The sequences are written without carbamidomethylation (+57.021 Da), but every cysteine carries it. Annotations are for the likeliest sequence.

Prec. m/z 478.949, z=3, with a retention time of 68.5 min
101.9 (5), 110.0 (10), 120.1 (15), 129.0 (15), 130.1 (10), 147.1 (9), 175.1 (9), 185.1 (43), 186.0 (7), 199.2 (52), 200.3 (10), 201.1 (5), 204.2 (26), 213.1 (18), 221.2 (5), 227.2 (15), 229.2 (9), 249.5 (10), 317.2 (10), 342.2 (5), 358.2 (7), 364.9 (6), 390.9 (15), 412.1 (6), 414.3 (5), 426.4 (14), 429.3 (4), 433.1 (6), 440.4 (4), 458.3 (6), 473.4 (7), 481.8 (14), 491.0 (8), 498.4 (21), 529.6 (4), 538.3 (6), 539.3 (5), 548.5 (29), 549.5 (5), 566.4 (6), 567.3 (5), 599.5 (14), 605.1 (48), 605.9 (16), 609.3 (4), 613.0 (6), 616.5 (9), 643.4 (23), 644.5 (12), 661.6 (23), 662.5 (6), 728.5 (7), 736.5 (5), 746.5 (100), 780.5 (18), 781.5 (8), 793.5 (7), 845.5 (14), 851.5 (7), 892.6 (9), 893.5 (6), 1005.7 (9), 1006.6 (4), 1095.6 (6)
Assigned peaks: 147.1 -> y1; 204.2 -> y2; 317.2 -> y3; 643.4 -> y7; 780.5 -> y8; 390.9 -> y8^2; 851.5 -> y9; 426.4 -> y9^2; 491.0 -> y10^2; 1095.6 -> y11; 548.5 -> y11^2; 605.1 -> y12^2; 661.6 -> y13^2; 227.2 -> b2; 616.5 -> b12^2; 129.0 -> y1-H2O; 566.4 -> b5-H2O; 199.2 -> a2; 481.8 -> b9^2 or y10-H2O^2; 110.0 -> immonium H; 644.5 -> y7 13C; 781.5 -> y8 13C
Best match: ILLDEAHGLGVLGK (confidence 99%)
PTMs: none
Chemical formula: C65H111N17O19
Bond coverage: 10 of 13
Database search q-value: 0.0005
Protein: serine C-palmitoyltransferase (TGME49_290980, A0A125YFZ0)
Protein positions: 363-376
Taxon: Toxoplasma gondii
Observed mass: 1433.825 Da

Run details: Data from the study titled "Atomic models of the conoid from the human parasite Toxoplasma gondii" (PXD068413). The sample is from Toxoplasma gondii. The protease here was trypsin. The spectra were recorded on Orbitrap Eclipse. MS2 resolution: low (0.5 m/z tolerance).